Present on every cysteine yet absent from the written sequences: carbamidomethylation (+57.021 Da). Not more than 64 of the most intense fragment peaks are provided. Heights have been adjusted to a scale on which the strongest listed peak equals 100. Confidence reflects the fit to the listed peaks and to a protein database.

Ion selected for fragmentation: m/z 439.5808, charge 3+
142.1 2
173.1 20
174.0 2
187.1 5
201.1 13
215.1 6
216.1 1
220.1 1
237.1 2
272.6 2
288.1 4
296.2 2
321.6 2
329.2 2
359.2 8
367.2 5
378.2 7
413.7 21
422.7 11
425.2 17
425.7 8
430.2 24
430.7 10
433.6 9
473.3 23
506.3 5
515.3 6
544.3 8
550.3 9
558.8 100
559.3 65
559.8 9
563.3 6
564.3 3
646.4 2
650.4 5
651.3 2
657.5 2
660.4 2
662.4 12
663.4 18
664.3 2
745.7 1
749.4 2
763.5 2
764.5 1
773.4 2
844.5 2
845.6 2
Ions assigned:
ion	m/z
y2 +IR	288.1
y3 +A	359.2
y4 +N	473.3
y5 +A	544.3
y5++	272.6
y6 +L	657.5
y6++	329.2
y8++ +SD	430.7
y10++ +TR	558.8
b2 +TV	201.1
b6	660.4
b7 +L	773.4
b8 +A	844.5
b8++	422.7
b10++ +NA	515.3
b6-H2O++	321.6
b8-H2O++	413.7
b10-H2O++	506.3
a2	173.1
parent-H2O+++	433.6
b8 iso1	845.6
Ranked matches: {"TVTRSDLANAIR": 0.99}
Formula: C54H97N19O19 | Precursor error: -0.2 ppm | Intensity explained: 53% | Bond coverage: 7 of 11 | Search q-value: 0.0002 | Protein: Transketolase (BAE27_14770, A0A1E7YWH2) | Precursor neutral mass: 1315.721 Da | Order taken from the database: T1-V2, T3-R4, S5-D6, I11-R12

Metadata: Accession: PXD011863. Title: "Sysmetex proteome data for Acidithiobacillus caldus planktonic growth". The origin of the sample is Acidithiobacillus caldus. Recorded for this sample: material: planktonic cells. The protease used was trypsin. Data acquired on LTQ Orbitrap Elite. Low-resolution MS/MS; allow 0.5 m/z on fragment masses.